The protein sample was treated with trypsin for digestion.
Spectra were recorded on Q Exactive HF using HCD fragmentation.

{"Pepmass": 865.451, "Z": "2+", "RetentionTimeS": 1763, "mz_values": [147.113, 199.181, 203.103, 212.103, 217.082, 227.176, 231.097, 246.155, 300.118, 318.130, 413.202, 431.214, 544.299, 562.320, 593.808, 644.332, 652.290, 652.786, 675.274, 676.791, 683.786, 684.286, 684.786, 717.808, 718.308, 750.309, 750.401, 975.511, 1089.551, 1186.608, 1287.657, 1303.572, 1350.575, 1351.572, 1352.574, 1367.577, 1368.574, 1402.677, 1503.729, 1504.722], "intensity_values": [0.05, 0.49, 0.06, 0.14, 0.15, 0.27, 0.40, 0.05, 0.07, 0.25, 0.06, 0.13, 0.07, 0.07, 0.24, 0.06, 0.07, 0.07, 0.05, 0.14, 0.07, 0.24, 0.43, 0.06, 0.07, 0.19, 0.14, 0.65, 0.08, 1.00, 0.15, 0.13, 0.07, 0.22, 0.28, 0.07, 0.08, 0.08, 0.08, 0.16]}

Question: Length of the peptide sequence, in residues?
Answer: Residue count: 16.

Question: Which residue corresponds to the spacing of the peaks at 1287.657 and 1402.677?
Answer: The gap comes to 115.020. The residue that fits is aspartate (D), residue mass 115.027.

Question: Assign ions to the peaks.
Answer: 1186.608: y11 | 975.511: y9 | 199.181: a2 | 227.176: b2 | 318.130: internal TDT | 593.808: y11²⁺ | 217.082: internal TD | 1287.657: y12 | 212.103: internal PN | 750.401: y7 | 431.214: internal ITDT | 1503.729: y14 | 1402.677: y13 | 1089.551: y10 | 544.299: b5 | 562.320: y5 | 300.118: internal TDT-H2O | 644.332: y12²⁺ | 147.113: y1

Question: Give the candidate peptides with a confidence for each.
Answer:
* LITDTPNPQSTSTVQK (99%)

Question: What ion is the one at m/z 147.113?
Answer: m/z 147.113 is identified as y1, representing the last residue (K), charge 1+.